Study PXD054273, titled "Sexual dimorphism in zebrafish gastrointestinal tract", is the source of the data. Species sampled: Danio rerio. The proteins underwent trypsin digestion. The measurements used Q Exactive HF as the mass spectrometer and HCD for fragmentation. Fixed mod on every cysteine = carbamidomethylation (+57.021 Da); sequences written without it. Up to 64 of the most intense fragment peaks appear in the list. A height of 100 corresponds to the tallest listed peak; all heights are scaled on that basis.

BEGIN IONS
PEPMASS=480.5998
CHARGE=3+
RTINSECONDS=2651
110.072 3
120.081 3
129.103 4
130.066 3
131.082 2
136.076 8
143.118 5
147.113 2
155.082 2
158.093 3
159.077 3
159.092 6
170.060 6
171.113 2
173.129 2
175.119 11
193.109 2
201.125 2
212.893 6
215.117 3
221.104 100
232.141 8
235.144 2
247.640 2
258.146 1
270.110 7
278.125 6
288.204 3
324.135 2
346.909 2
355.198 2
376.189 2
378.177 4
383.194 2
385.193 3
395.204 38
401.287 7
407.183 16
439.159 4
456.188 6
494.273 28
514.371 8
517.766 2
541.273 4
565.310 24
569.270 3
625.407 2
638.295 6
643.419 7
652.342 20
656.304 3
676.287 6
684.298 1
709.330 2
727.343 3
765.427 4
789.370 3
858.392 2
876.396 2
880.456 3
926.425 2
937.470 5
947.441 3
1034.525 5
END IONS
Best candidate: RDPAEEVEILLR 0.90
Mods: none; Formula: C62H106N18O21; Bond coverage: 6 of 11; Protein match: Ribosomal protein S6 kinase (rps6ka3b, A0A8M3AP68); Species: Danio rerio
Labelled peaks: y1+ = 175.119 | y2+ = 288.204 | y3+ = 401.287 | y4+ = 514.371 | y5+ = 643.419 | b5+ = 569.270 | b8+ = 926.425 | y1-NH3+ = 158.093 | y5-H2O+ = 625.407 | a5+ = 541.273